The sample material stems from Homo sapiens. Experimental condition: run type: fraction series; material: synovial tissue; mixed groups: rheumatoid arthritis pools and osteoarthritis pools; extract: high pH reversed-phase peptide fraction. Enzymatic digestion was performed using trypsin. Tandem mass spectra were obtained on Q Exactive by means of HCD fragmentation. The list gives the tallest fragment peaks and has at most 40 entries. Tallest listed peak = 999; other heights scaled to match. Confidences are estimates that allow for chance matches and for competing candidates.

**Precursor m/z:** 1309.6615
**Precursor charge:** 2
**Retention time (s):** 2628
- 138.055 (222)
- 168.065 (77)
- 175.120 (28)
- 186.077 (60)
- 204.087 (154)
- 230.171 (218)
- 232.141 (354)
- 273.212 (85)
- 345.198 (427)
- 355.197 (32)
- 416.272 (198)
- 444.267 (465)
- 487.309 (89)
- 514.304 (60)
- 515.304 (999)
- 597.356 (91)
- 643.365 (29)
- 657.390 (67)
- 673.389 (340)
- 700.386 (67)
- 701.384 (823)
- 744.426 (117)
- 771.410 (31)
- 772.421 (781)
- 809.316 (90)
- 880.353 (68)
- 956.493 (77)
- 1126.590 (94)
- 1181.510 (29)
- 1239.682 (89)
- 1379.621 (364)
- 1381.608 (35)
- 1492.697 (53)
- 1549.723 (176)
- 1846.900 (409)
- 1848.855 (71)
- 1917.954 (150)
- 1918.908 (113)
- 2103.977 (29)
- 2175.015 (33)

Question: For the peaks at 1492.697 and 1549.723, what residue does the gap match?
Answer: The spacing of 57.026 matches glycine (G), whose residue mass is 57.021.

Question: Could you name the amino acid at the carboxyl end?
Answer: R (arginine).

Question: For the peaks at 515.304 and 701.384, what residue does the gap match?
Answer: The separation is 186.080, consistent with tryptophan (W) at residue mass 186.079.

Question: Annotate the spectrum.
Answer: 175.120 is y1, 230.171 is tag ion, 232.141 is y2, 345.198 is b1, 355.197 is PSIG internal, 416.272 is a2, 444.267 is b2, 487.309 is a3, 515.304 is b3, 673.389 is a4, 701.384 is b4, 744.426 is a5, 772.421 is b5, 809.316 is y7, 880.353 is y8, 956.493 is b7, 1126.590 is b9, 1181.510 is y11, 1239.682 is b10, 1379.621 is y13, 1492.697 is y14, 1549.723 is y15, 1846.900 is y18, 1917.954 is y19, 2103.977 is y20, 2175.015 is y21

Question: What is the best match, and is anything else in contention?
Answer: (tmt)-DVAWAPSIGLPTSTIASC(cam)SQDGR [near certain]

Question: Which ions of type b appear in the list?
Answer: b1, b2, b3, b4, b5, b7, b9 and b10.